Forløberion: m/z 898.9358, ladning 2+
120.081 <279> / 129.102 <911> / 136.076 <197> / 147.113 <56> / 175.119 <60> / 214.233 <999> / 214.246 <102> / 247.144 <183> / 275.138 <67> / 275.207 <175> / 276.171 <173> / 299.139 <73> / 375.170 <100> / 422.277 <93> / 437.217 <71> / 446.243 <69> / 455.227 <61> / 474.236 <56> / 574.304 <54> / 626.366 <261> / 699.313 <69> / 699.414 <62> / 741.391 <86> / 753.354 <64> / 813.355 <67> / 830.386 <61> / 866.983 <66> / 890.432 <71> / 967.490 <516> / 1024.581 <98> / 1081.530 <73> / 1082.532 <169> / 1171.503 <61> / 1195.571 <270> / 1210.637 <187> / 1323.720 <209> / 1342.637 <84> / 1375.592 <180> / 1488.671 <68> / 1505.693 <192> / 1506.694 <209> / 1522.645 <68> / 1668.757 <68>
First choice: KYYFNNPEDGFFKK (99%)
Formula: C87H117N19O23
Calculated monoisotopic mass: 1795.8570 Da
Precursor error: +0.0 ppm
Backbone bonds with an ion: 11 of 13
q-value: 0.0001
From protein: ER membrane protein complex subunit 3 (EMC3, Q9P0I2)
Residues: 77-90
Assigned peaks: 129.102 (y1-H2O+), 967.490 (y8+), 120.081 (imm. F), 1195.571 (y10+), 626.366 (y5+), 1506.694 (y12+ isotope), 136.076 (imm. Y), 1505.693 (y12+), 1375.592 (b11+), 275.207 (y2+), 276.171 (int FK), 422.277 (y3+), 741.391 (y6+), 1342.637 (y11+), 1081.530 (y9+), 437.217 (b3-H2O+), 699.313 (b5-NH3+), 1488.671 (y12-NH3+), 1668.757 (y13+), 275.138 (b2-NH3+), 813.355 (b6-NH3+), 753.354 (y12++), 830.386 (b6+), 455.227 (b3+), 1171.503 (b9+), 147.113 (y1+)

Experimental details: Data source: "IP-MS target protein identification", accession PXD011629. Experimental condition: material: SDS-PAGE gel band of immunoprecipitate; treatment: immunoprecipitation with monoclonal antibody; extract: antibody pull-down, in-gel digest. Digested with trypsin. Fragmentation technique: HCD.